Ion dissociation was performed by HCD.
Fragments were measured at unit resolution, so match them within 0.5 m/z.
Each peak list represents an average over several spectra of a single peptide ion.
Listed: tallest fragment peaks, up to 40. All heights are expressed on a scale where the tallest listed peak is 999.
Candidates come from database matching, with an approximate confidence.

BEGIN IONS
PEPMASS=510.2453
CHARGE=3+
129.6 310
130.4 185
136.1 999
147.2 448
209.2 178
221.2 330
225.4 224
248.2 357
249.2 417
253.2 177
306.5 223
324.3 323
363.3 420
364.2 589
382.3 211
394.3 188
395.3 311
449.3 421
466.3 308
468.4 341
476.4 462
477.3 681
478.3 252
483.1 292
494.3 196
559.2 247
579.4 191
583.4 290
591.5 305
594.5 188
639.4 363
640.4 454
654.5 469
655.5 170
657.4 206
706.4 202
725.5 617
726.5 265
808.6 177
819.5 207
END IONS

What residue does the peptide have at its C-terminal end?
Lysine (K).

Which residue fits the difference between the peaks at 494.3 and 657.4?
Delta = 163.1; match: tyrosine (Y) (residue mass 163.1).

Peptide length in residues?
13 amino acid residues.

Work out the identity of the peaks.
  136.1 immonium Y
  147.2 y1
  249.2 b2-NH3
  363.3 y7++
  364.2 b3-NH3
  468.4 y4
  477.3 b4-NH3
  478.3 b4-NH3 M+1
  494.3 b4
  583.4 y5
  640.4 b5-NH3
  654.5 y6
  655.5 y6 M+1
  657.4 b5
  725.5 y7
  726.5 y7 M+1

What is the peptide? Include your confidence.
QHDIYM(ox)AADHAIK (firm)

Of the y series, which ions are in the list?
y1, y4, y5, y6 and y7.

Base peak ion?
It is immonium Y at m/z 136.1: the immonium ion of tyrosine.

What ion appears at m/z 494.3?
The ion b4 accounts for m/z 494.3: the first 4 residues (QHDI), charge 1+.